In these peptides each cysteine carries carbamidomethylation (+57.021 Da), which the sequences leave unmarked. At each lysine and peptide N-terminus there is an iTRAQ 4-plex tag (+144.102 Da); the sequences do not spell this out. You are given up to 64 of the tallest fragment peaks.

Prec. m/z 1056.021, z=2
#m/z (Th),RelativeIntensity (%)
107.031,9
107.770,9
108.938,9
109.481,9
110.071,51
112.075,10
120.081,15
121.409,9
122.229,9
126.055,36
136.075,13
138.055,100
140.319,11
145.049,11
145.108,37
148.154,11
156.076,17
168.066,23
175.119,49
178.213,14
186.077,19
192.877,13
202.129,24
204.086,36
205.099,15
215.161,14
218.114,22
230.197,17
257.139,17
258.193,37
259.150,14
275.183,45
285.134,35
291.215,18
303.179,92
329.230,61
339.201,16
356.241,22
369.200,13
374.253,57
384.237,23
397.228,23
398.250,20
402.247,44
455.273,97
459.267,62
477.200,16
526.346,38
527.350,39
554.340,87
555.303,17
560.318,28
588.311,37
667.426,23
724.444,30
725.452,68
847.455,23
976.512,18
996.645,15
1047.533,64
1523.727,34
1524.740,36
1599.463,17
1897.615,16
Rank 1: GTVGEPTYDAEFQHFLR 0.99
Mods: only the fixed ones
Calculated monoisotopic mass: 2110.0242 Da
Intensity explained: 41%
Bond coverage: 9 of 16
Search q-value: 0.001
Source protein: Cytoplasmic dynein 1 heavy chain 1 (Dync1h1, Q9JHU4)
Organism: Mus musculus
Precursor neutral mass: 2110.027 Da
Fragment annotation: 303.179: b2, 1047.533: y8, 459.267: b4, 374.253: a3, 110.071: imm(H), 175.119: y1, 275.183: a2, 402.247: b3, 145.108: tag ion, 588.311: b5, 1524.740: y12 13C, 1523.727: y12, 560.318: a5, 202.129: b1, 847.455: y6, 384.237: b3-H2O, 976.512: y7, 555.303: y4-NH3, 477.200: int. PTYD, 120.081: imm(F), 136.075: imm(Y)

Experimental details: Taxonomy: Mus musculus. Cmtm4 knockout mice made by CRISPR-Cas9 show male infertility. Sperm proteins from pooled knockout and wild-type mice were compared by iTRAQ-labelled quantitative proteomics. Sample conditions: material: sperm; itraq mix: Cmtm4 knockout and wild type. Protein cleavage by trypsin. The instrument was Q Exactive.